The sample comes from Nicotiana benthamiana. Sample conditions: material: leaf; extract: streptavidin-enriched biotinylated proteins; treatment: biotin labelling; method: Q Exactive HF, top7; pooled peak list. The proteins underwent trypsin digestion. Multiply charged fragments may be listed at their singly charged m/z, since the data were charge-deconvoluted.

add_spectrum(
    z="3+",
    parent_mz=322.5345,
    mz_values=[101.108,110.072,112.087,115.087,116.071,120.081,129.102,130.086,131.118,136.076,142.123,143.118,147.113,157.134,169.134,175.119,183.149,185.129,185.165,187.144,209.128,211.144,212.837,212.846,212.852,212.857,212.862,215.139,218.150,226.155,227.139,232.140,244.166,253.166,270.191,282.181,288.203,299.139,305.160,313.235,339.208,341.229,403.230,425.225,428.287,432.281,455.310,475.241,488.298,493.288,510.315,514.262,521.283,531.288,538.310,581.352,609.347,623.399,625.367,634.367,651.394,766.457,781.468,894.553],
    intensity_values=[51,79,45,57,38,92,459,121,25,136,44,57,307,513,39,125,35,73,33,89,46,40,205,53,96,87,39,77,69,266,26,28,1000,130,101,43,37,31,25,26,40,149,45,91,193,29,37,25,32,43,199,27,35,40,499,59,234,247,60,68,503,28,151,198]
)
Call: ALRPNGLPK
Probability correct: 99%
Modified residues: none | Elemental formula: C43H76N14O11 | Mass error: -0.1 ppm | Intensity explained: 49% | Measured neutral mass: 964.582 Da | Stretches of unproven order: P4-G6
Labelled peaks: imm K 101.108, imm R-NH3 112.087, y1-H2O 129.102, y1-NH3 130.086, y1 147.113, a2 157.134, b2 185.129, y6^3 209.128, y2-H2O 226.155, y2-NH3 227.139, y2 244.166, a3 313.235, b3 341.229, RPNG internal 425.225, a6 581.352, b6 609.347, y6 625.367, y7 781.468, y8 894.553